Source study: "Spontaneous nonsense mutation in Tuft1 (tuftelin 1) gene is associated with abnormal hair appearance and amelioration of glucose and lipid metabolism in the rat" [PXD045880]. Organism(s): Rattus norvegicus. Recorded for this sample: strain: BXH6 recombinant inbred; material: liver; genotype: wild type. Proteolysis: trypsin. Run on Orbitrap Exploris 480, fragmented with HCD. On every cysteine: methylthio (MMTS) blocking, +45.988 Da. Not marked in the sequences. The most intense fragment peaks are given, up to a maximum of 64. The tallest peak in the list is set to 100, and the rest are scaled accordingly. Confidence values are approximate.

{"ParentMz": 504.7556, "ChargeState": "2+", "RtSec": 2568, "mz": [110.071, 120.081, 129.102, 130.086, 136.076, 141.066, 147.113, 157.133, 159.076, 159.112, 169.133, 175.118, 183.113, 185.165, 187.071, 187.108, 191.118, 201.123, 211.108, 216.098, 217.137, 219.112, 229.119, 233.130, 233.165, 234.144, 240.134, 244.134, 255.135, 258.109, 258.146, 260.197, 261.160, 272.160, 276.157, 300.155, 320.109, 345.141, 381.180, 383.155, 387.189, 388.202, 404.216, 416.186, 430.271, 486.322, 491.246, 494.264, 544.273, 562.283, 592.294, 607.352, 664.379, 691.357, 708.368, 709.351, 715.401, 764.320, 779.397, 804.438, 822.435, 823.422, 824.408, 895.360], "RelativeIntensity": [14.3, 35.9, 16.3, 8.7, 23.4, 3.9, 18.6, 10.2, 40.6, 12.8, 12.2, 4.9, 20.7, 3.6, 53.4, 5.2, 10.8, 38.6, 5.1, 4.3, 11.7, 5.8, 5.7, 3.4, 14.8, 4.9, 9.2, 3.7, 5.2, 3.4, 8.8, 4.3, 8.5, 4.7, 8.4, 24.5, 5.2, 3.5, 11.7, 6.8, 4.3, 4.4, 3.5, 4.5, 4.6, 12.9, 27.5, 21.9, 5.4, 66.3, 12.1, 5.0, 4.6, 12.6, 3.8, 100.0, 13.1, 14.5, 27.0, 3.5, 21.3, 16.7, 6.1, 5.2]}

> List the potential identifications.
DALFASQEK - almost certain

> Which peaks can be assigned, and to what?
Imm-F = 120.081 | y1-H2O = 129.102 | y1-NH3 = 130.086 | y1 = 147.113 | a2 = 159.076 | b2 = 187.071 | int(FA-CO) = 191.118 | int(SQ) = 216.098 | int(FA) = 219.112 | int(LF-CO) = 233.165 | int(QE) = 258.109 | y2-H2O = 258.146 | int(LF) = 261.160 | a3 = 272.160 | y2 = 276.157 | b3 = 300.155 | int(SQE) = 345.141 | y3-NH3 = 387.189 | y3 = 404.216 | y4 = 491.246 | y5-H2O = 544.273 | y5 = 562.283 | y6 = 709.351 | y7 = 822.435

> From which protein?
Peroxisomal biogenesis factor 19 (Pex19, Q9QYU1), residues 61 to 69; it is shared, with other genes numbering 2.

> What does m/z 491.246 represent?
The annotation at m/z 491.246 is y4, which stands for the last 4 residues (SQEK), charge 1+.